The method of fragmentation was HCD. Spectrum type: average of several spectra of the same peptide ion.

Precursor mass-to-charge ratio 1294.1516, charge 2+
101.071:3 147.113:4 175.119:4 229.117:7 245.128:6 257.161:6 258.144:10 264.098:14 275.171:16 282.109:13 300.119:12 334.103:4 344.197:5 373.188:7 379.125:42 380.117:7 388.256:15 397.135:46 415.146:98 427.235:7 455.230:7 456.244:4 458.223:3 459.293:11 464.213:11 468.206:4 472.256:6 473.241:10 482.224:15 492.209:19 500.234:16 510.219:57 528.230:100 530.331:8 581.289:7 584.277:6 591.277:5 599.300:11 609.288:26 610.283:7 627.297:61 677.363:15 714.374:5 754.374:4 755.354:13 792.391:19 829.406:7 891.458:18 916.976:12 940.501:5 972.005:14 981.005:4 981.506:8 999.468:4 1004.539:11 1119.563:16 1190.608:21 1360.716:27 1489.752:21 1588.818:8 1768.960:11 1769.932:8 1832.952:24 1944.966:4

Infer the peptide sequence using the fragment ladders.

From precursor m/z 1294.1516 and charge 2+, the neutral mass comes to 2586.289 Da.

The y-ion series, read from the C-terminus, with a start of 19.018 (water plus a proton):
y1 147.113: +128.095 = K
y2 275.171: +128.058 = Q
y3 388.256: +113.085 = L/I
y4 459.293: +71.037 = A
y5 530.331: +71.038 = A
y6 677.363: +147.032 = M(+15.99)
y7 792.391: +115.028 = D
y8 891.458: +99.067 = V
y9 1004.539: +113.081 = L/I
y10 1119.563: +115.024 = D
y11 1190.608: +71.045 = A
y13 1360.716: +170.108 = a gap (could be A + V, or G + L/I, in either order)
y14 1489.752: +129.036 = E
y15 1588.818: +99.066 = V
y17 1832.952: +244.134 = a gap (could be F + P, or L/I + M, in either order)
How far from the last y ion to MH+? 754.34 = residues not identified by this step

b series, read from the N-terminus, starting from a proton (1.007):
b? 300.119: +299.112 = residues not identified by this step
b? 415.146: +115.027 = D
b? 528.230: +113.084 = L/I
b? 627.297: +99.067 = V
b? 755.354: +128.057 = Q
b? 999.468: +244.114 = a gap (could be F + P, or L/I + M, in either order)

These steps get as far as <299.112>DLVQ<244.114>VE<170.108>ADLVDM(ox)AALQK, leaving the gaps open. Leu and Ile weigh the same, so both are written L.

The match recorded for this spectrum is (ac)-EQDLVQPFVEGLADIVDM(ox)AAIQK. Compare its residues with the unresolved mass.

299.112 Da is (ac)-EQ, whose residues add up to 299.112.
244.114 Da is PF, whose residues add up to 244.121.
170.108 Da is GL, whose residues add up to 170.106.
The whole peptide comes to 2586.289 Da, against 2586.289 measured.

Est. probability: 0.99
Interpreted peaks: 147.113 y1, 275.171 y2, 388.256 y3, 459.293 y4, 530.331 y5, 677.363 y6, 792.391 y7, 891.458 y8, 1004.539 y9, 1119.563 y10, 1190.608 y11, 1360.716 y13, 1489.752 y14, 1588.818 y15, 1832.952 y17, 916.976 y17++, 981.005 y18++, 300.119 b2, 415.146 b3, 528.230 b4, 627.297 b5, 755.354 b6, 999.468 b8, 257.161 y2-H2O, 258.144 y2-NH3, 1768.960 y17-CH4SO, 972.005 y18-H2O++, 282.109 b2-H2O, 397.135 b3-H2O, 510.219 b4-H2O, 609.288 b5-H2O, 500.234 a4, 599.300 a5, 229.117 DL internal, 245.128 PF internal, 334.103 DM(ox)A internal, 344.197 PFV internal, 373.188 QPF internal, 456.244 QDLV internal, 472.256 VQPF internal, 473.241 PFVE internal, 101.071 imm(Q), 610.283 b5-H2O 13C, 981.506 y18++ 13C